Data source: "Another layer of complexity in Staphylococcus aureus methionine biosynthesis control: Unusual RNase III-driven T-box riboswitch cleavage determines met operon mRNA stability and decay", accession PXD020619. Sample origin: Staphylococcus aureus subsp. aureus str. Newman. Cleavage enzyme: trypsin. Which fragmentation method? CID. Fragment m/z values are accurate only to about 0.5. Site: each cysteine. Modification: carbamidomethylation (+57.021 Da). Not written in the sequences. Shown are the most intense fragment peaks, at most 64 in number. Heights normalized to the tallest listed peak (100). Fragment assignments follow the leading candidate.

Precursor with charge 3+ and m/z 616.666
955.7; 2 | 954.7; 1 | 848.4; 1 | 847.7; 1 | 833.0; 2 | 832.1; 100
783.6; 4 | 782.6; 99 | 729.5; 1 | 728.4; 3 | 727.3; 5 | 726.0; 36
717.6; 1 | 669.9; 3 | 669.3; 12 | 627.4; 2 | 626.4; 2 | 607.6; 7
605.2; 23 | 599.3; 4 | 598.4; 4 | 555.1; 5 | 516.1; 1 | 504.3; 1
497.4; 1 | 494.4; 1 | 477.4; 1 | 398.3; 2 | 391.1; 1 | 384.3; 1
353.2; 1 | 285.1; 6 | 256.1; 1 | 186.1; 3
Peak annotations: {"b2": 186.1, "b4": 398.3, "y5-H2O": 598.4, "y11^2": 669.3, "y12^2": 726.0, "y13^2": 782.6, "y14^2": 832.1}
Putative IDs:
  GQVLINNEK(+8.01)DLQEGFK(+8.01) (prob. 90%)
Mods: a heavy SILAC label on K9 and a heavy SILAC label on K16 | Chemical formula: C68[13C]12H130N18[15N]4O27 | Calculated monoisotopic mass: 1846.9760 Da | Share of listed intensity explained: 75% | Bonds covered: 4 of 15 | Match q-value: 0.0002 | From protein: N5-carboxyaminoimidazole ribonucleotide synthase (purK, Q99V32) | Taxon: Staphylococcus aureus